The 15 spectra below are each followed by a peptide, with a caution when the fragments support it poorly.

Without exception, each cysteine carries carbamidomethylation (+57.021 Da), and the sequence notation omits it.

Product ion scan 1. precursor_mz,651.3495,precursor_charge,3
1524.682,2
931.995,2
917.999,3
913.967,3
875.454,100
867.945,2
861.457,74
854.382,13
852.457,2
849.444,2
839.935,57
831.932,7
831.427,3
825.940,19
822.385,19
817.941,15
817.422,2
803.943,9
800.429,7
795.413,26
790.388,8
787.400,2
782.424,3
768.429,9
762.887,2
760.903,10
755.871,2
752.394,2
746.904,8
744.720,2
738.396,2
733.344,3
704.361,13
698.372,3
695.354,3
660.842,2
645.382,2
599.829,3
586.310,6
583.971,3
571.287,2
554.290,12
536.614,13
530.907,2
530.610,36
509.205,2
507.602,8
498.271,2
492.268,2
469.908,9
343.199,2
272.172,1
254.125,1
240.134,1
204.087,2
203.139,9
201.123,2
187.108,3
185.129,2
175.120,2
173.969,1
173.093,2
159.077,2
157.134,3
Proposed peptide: no reliable match

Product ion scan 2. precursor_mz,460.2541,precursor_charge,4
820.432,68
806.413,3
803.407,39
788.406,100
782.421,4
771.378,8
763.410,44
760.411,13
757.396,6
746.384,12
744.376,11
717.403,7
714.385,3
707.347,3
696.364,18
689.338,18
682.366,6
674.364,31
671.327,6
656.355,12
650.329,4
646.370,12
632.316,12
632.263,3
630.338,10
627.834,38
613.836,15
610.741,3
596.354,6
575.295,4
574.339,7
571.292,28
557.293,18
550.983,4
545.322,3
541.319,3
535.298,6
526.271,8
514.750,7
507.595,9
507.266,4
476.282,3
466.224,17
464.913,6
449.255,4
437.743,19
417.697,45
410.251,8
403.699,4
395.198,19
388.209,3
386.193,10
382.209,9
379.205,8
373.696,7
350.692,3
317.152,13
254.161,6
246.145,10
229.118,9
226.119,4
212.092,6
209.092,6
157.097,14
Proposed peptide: not identified

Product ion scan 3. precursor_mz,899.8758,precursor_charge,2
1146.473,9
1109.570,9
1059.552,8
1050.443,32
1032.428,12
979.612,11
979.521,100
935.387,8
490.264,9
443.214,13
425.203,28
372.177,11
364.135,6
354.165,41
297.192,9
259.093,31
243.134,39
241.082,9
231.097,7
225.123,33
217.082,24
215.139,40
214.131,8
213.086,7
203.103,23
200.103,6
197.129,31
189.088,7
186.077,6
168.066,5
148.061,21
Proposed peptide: none found

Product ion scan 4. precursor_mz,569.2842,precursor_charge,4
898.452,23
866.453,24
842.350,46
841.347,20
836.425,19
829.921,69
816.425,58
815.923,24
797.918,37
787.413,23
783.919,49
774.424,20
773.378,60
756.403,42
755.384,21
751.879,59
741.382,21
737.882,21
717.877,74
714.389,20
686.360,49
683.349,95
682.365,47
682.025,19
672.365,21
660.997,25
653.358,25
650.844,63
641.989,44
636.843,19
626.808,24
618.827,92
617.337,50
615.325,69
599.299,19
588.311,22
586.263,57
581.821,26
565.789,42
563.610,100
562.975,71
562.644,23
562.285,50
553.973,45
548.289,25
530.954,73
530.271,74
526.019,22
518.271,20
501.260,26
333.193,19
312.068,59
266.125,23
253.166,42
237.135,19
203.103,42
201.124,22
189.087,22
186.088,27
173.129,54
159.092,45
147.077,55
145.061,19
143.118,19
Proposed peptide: unidentified

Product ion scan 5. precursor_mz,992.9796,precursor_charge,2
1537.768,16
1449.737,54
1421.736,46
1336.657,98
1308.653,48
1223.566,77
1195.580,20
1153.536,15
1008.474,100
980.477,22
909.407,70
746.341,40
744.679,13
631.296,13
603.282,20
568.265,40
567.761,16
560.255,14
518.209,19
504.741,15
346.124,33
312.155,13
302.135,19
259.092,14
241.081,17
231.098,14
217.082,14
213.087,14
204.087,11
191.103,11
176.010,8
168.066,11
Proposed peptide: DSRTNTAYVGSAILSEETA
Confidence: 90%
Other candidates: none in contention
Molecular formula: C82H133N23O34; Intensity explained: 83%; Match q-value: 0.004; From protein: Pleckstrin homology domain-containing family B member 2 (Plekhb2, Q9QZC7); Taxon: Mus musculus; Stretches of unproven order: D1-A7, G10-A12, S15-E17, T18-A19
Fragment assignments:
191.103: y(2)+
213.087: internal ET-H2O
217.082: internal SE
231.098: internal ET
241.081: internal EE-H2O
259.092: internal EE
302.135: y(3)-H2O+
346.124: internal SEE
504.741: b(9)++
518.209: y(5)-H2O+
567.761: b(11)-H2O++
603.282: b(12)-H2O++
631.296: y(6)-H2O+
746.341: b(7)+
909.407: b(8)+
980.477: a(9)+
1008.474: b(9)+
1223.566: b(12)+
1308.653: a(13)+
1336.657: b(13)+
1421.736: a(14)+
1449.737: b(14)+

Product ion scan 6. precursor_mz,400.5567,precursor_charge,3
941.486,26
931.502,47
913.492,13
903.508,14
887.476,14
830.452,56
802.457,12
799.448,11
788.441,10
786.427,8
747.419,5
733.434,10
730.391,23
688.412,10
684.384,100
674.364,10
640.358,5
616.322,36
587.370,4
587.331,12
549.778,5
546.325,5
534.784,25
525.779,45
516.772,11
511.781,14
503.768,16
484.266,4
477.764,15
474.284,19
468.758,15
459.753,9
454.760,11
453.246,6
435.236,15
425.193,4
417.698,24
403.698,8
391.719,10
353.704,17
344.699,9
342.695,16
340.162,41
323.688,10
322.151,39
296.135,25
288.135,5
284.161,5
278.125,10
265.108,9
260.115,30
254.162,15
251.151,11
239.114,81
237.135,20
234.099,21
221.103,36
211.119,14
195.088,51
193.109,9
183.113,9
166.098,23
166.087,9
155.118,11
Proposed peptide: HTTLPRFTNI
Confidence: 90%
Other candidates: none in contention
Molecular formula: C54H86N16O15; Intensity explained: 35%; Stretches of unproven order: H1-T2, P5-R6, F7-T8
Fragment assignments:
211.119: a(2)+
221.103: b(2)-H2O+
239.114: b(2)+
322.151: b(3)-H2O+
340.162: b(3)+
344.699: b(6)-H2O++
353.704: b(6)++
435.236: b(4)-H2O+
453.246: b(4)+
468.758: b(8)-H2O++
477.764: b(8)++
525.779: b(9)-H2O++
534.784: b(9)++
616.322: internal PRFTN
730.391: y(6)-NH3+
747.419: y(6)+

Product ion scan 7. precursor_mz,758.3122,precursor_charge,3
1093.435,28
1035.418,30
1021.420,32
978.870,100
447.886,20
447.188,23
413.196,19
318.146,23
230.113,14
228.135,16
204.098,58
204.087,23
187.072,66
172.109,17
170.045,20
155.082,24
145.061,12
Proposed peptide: no peptide assigned

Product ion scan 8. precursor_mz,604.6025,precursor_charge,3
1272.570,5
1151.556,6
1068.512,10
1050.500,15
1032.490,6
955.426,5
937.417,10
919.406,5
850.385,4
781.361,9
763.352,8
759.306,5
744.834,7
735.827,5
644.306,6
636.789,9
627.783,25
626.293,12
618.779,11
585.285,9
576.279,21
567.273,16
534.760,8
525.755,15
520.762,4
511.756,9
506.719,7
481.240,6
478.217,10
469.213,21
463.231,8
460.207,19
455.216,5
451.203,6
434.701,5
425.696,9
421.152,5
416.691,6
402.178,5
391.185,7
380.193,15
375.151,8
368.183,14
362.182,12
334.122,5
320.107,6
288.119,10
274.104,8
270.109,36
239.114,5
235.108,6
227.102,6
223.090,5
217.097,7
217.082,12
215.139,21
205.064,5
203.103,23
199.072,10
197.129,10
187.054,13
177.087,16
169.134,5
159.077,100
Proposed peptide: not identified

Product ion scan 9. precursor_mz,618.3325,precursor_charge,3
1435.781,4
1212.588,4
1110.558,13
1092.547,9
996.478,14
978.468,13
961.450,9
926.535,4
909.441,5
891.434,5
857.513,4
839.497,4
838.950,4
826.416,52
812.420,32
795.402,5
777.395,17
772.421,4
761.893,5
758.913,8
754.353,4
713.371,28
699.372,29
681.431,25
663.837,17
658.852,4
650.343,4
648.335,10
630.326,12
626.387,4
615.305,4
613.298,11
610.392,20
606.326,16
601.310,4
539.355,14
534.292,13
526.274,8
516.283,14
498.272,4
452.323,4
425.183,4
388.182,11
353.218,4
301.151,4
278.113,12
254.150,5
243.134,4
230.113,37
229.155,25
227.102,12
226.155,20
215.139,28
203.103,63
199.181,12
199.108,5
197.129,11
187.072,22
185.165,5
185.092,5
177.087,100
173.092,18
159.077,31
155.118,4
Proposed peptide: unassigned

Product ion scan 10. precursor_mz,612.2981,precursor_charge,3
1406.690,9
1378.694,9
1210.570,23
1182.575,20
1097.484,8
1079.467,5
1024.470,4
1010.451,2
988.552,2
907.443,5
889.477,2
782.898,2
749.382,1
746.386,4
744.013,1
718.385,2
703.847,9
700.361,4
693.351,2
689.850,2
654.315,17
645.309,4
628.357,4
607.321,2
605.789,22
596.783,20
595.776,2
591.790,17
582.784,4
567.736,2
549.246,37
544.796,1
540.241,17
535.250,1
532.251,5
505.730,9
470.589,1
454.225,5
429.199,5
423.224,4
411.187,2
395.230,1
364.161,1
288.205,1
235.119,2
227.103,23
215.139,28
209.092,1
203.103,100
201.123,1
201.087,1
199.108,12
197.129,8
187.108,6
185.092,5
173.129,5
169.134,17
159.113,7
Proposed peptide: none found

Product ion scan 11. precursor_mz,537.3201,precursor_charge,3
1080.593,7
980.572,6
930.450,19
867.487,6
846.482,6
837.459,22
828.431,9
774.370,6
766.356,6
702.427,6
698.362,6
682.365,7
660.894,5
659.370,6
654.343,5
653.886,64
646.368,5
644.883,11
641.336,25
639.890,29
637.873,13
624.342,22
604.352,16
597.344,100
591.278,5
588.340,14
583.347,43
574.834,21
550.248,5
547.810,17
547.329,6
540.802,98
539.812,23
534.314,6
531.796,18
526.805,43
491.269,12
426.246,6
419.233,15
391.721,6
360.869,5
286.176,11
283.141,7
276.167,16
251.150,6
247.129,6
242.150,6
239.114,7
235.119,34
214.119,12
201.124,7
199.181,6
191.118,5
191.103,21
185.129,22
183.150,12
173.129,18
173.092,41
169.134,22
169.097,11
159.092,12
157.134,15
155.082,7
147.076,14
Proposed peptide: VNGKKFTAPHILIAT
Confidence: 90%
Other candidates: none in contention
Molecular formula: C75H124N20O19; Intensity explained: 38%; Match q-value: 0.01; From protein: Glutathione reductase, mitochondrial (Gsr, P47791); Taxon: Mus musculus; Stretches of unproven order: V1-N2, G3-A8, P9-H10, A14-T15
Fragment assignments:
173.092: y(2)-H2O+
191.103: y(2)+
191.118: b(4)-H2O++
214.119: b(2)+
286.176: y(3)-H2O+
531.796: b(10)-H2O++
540.802: b(10)++
588.340: b(11)-H2O++
597.344: b(11)++
644.883: b(12)-H2O++
653.886: b(12)++
846.482: b(8)+
1080.593: b(10)+

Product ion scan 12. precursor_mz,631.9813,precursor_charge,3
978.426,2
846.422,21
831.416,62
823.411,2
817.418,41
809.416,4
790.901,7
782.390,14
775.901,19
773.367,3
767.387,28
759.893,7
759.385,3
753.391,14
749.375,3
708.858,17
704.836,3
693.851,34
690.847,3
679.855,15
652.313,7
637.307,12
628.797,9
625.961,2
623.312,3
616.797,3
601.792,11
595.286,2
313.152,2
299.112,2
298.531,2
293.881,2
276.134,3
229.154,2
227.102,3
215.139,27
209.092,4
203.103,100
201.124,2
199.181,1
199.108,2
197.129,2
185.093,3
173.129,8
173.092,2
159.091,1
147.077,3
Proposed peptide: no peptide assigned

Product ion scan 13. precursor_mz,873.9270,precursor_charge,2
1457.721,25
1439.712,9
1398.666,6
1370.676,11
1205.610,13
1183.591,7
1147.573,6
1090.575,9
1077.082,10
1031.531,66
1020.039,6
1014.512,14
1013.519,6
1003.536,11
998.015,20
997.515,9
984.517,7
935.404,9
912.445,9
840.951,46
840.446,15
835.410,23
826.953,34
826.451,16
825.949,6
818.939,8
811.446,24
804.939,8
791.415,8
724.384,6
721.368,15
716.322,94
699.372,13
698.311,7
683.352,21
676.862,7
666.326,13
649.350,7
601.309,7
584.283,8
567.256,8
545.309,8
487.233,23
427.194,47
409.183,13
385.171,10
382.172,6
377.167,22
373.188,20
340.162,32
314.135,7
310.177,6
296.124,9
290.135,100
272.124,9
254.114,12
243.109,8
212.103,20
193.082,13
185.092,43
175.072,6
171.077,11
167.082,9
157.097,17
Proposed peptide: GYKPFQNPVPNQSPSS
Confidence: 90%
Other candidates: none in contention
Molecular formula: C78H115N21O25; Intensity explained: 55%; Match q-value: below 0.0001; From protein: Interleukin-4 receptor subunit alpha (Il4r, P16382); Taxon: Mus musculus; Stretches of unproven order: G1-K3, P4-Q6, P8-V9, P10-Q12
Fragment assignments:
175.072: y(2)-H2O+
193.082: y(2)+
272.124: y(3)-H2O+
290.135: y(3)+
340.162: internal QNP
373.188: internal PFQ
377.167: y(4)+
427.194: internal PNQS
487.233: internal PFQN
584.283: internal PFQNP
683.352: internal PFQNPV
698.311: y(7)-H2O+
716.322: y(7)+
721.368: b(6)+
835.410: b(7)+
912.445: y(9)+
1003.536: a(9)+
1013.519: b(9)-H2O+
1014.512: b(9)-NH3+
1031.531: b(9)+
1370.676: b(12)+
1398.666: y(13)+
1439.712: b(13)-H2O+
1457.721: b(13)+

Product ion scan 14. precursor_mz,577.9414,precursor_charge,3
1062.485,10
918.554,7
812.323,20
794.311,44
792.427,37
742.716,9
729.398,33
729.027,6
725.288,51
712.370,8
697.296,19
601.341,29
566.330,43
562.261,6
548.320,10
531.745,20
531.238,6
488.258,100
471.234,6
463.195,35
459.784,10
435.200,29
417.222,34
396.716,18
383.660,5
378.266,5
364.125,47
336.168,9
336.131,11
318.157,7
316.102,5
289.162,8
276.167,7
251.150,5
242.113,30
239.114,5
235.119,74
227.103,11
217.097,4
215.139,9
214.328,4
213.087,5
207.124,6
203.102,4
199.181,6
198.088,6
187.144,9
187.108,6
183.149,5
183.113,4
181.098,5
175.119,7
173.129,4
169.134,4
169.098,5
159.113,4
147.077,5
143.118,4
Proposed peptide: (-17.03)-QDHVDFSQPEPHTVL
Confidence: 90%
Other candidates: none in contention
Molecular formula: C77H110N20O26; Intensity explained: 42%; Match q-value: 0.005; From protein: Semaphorin-7A (Sema7a, Q9QUR8); Taxon: Mus musculus; Stretches of unproven order: Q1-H3, D5-F6, P9-E10, P11-L15
Fragment assignments:
318.157: internal PHT-H2O
336.131: a(3)+
336.168: internal PHT
364.125: b(3)+
396.716: y(7)++
435.200: a(4)+
463.195: b(4)+
548.320: y(5)-H2O+
562.261: internal PEPHT
566.330: y(5)+
697.296: a(6)+
725.288: b(6)+
792.427: y(7)+
794.311: b(7)-H2O+
812.323: b(7)+

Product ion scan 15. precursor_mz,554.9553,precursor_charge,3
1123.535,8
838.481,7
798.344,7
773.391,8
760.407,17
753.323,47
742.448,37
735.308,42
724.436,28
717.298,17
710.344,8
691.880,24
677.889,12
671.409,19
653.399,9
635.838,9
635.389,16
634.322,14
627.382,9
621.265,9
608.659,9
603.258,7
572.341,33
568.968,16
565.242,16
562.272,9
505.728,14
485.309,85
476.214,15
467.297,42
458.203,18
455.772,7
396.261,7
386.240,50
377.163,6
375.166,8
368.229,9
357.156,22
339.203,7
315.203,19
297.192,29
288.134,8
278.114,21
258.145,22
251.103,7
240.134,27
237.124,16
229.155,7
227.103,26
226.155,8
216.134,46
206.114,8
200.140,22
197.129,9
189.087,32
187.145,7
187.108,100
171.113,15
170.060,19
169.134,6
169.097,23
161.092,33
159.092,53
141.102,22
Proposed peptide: TSWTYNPAAVSKVAPA
Confidence: 99%
Other candidates: none in contention
Molecular formula: C76H115N19O23; Intensity explained: 68%; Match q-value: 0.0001; From protein: E3 ubiquitin-protein ligase MIB1 (Mib1, Q80SY4); Taxon: Mus musculus; Stretches of unproven order: T1-S2, Y5-N6, P7-A8, K12-V13, P15-A16
Fragment assignments:
159.092: imm. W
161.092: a(2)+
169.097: y(2)-H2O+
171.113: internal AV
187.108: y(2)+
189.087: b(2)+
216.134: internal SK
240.134: y(3)-H2O+
258.145: y(3)+
278.114: internal YN
288.134: internal WT
297.192: internal VSK-H2O
315.203: internal VSK
339.203: y(4)-H2O+
357.156: b(3)-H2O+
375.166: b(3)+
386.240: internal AVSK
396.261: internal KVAP
455.772: y(10)++
458.203: b(4)-H2O+
476.214: b(4)+
485.309: y(5)+
565.242: internal WTYN
572.341: y(6)+
621.265: b(5)-H2O+
635.838: y(13)-H2O++
653.399: y(7)-H2O+
671.409: y(7)+
724.436: y(8)-H2O+
735.308: b(6)-H2O+
742.448: y(8)+
753.323: b(6)+

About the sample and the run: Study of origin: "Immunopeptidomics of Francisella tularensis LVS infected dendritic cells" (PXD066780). Enzyme field: none; sample not digested. Instrument | Q Exactive.